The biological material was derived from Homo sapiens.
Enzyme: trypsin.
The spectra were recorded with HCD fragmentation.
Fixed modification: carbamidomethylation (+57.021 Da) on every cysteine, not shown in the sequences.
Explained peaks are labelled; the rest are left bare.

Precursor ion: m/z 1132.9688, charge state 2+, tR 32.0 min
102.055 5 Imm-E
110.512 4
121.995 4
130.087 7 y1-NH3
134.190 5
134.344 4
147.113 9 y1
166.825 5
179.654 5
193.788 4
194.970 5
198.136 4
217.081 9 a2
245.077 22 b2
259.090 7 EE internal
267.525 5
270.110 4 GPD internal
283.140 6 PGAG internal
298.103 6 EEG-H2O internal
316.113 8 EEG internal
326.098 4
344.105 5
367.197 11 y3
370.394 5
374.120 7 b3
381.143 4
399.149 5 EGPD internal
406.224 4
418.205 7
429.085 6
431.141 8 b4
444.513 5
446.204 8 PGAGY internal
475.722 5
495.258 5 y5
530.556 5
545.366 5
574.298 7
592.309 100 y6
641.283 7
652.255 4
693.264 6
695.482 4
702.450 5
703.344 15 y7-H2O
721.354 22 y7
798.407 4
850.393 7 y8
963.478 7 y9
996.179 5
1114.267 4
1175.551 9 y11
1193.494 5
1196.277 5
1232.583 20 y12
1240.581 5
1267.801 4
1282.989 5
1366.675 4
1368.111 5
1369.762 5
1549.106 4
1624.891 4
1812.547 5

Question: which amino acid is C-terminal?
K = lysine.

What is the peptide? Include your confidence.
DEEGESGAEEGPDLEEPGAGYK (high)

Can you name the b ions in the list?
b2, b3 and b4.

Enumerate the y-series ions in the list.
y1, y3, y5, y6, y7, y8, y9, y11 and y12.